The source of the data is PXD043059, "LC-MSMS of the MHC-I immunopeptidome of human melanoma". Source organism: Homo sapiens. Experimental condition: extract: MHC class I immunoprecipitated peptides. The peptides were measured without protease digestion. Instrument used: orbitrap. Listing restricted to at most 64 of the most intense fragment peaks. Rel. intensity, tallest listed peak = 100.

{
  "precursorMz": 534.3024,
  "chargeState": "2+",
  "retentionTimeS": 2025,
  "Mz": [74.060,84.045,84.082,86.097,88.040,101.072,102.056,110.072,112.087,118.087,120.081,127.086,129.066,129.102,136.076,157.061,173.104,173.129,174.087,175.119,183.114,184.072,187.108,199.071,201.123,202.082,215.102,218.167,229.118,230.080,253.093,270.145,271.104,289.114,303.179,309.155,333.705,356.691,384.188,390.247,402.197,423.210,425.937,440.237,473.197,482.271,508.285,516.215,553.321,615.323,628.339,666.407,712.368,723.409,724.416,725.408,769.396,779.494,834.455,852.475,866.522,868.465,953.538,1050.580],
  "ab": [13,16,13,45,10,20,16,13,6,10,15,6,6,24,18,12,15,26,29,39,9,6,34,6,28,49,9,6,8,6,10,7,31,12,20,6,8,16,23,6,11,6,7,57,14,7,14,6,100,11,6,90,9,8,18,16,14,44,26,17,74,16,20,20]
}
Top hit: NSSLIIHQR - 80%; NSSLILHQR - 20%
The sequence fits with Ile and with Leu.
Annotated peaks (best match): 175.119 y1 | 303.179 y2 | 440.237 y3 | 553.321 y4 | 666.407 y5 | 333.705 y5(2+) | 779.494 y6 | 390.247 y6(2+) | 866.522 y7 | 953.538 y8 | 202.082 b2 | 289.114 b3 | 402.197 b4 | 423.210 y3-NH3 | 184.072 b2-H2O | 271.104 b3-H2O | 384.188 b4-H2O | 174.087 a2 | 173.129 int. SL-CO | 183.114 int. SL-H2O | 201.123 int. SL | 84.045 Imm-Q-NH3 | 86.097 Imm-L/I | 101.072 Imm-Q | 110.072 Imm-H | 112.087 Imm-R-NH3